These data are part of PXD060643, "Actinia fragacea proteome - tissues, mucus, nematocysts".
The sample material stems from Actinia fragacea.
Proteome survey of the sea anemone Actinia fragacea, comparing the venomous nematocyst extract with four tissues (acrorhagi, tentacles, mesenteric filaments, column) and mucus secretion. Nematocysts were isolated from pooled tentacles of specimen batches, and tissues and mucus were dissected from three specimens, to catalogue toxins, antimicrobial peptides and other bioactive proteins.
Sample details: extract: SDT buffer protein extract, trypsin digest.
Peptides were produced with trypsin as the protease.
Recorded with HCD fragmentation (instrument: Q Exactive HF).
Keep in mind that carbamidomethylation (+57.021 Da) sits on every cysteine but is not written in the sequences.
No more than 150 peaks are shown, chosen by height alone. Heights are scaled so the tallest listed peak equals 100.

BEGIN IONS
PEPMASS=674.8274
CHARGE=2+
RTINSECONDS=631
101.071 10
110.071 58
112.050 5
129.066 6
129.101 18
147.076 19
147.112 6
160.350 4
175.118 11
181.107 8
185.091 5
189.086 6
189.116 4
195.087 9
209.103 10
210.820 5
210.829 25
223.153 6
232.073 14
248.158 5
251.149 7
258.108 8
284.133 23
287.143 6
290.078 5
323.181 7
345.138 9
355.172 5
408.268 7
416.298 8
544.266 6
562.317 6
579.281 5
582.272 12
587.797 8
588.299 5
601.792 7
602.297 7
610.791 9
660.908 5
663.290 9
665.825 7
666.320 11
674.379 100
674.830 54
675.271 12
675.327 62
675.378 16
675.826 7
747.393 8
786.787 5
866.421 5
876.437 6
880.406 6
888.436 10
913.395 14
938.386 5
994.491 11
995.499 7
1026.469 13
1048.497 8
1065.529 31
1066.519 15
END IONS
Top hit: KGHLDDSLQAHQ - probable
Modifications: none | Molecular formula: C56H89N19O20 | Calculated monoisotopic mass: 1347.6531 Da | Intensity explained: 54% | Measured neutral mass: 1347.640 Da | Cleavage: one end was not made by the enzyme | Residues whose order the peaks leave open: S7-L8
Annotation:
precursor^2+ isotope: 675.327
imm(H): 110.071
precursor^2+: 674.830
b10: 1065.529
y2: 284.133
y1: 147.076
y8: 913.395
y9: 1026.469
y10^2+: 582.272
b9: 994.491
b6: 666.320
imm(Q): 101.071
int AH: 209.103
y11^2+: 610.791
int GH: 195.087
b10-17: 1048.497
int AH-28: 181.107
b11^2+ isotope: 602.297
int HL: 251.149
b3: 323.181
precursor^2+ 2nd isotope: 675.826
b11^2+: 601.792
precursor-18^2+: 665.825
b9 isotope: 995.499
int HL-28: 223.153
y1-18: 129.066
y5-17: 579.281
b8: 866.421
y3: 355.172